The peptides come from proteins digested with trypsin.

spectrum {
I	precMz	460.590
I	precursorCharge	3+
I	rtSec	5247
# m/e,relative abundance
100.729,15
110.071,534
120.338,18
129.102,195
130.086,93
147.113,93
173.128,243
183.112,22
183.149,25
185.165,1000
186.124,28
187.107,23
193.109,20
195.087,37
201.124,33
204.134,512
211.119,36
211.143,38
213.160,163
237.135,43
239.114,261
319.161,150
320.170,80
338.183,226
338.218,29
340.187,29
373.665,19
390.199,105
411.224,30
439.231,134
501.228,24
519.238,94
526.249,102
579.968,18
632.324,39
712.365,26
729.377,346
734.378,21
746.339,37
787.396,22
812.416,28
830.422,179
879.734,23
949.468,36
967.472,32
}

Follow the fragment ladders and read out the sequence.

Precursor neutral mass is 1378.748 Da (m/z 460.590, charge state 3+).

y-ion ladder, read starting at the C-terminus, from H2O plus a proton (19.018):
y1 147.113: +128.095 = K
y2 204.134: +57.021 = G
y3 319.161: +115.027 = perhaps D
y4 390.199: +71.038 = A
y5 519.238: +129.039 = E
y6 632.324: +113.086 = L/I
y7 729.377: +97.053 = P
y8 830.422: +101.045 = T
MH+ exceeds the last y ion by 549.33, corresponding to a stretch that the mass alone does not identify

Putting the steps together: [549.33]TPLEA[115.027]GK. This is not a full sequence. L is written for L/I.

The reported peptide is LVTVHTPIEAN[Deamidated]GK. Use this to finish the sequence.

549.33: LVTVH, 549.327 by calculation
115.027: N[Deamidated], 115.027 by calculation
Peptide mass: 1378.746 Da (calculated).

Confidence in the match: near certain, 99%
Matched peaks: imm. H at 110.071, y1-H2O at 129.102, y1-NH3 at 130.086, y1 at 147.113, int. VT-CO at 173.128, int. VT-H2O at 183.112, int. PI-CO at 183.149, a2 at 185.165, y2-H2O at 186.124, y2-NH3 at 187.107, int. VT at 201.124, y2 at 204.134, int. HT-CO at 211.119, int. PI at 211.143, b2 at 213.160, int. VH at 237.135, int. HT at 239.114, y3 at 319.161, int. TVH-H2O at 320.170, int. TVH at 338.183, int. PIE at 340.187, y4 at 390.199, int. PIEA at 411.224, int. TVHT at 439.231, y5-H2O at 501.228, y5 at 519.238, int. PIEAN[Deamidated] at 526.249, y6 at 632.324, y7 at 729.377, y8-H2O at 812.416, y8 at 830.422, y9-H2O at 949.468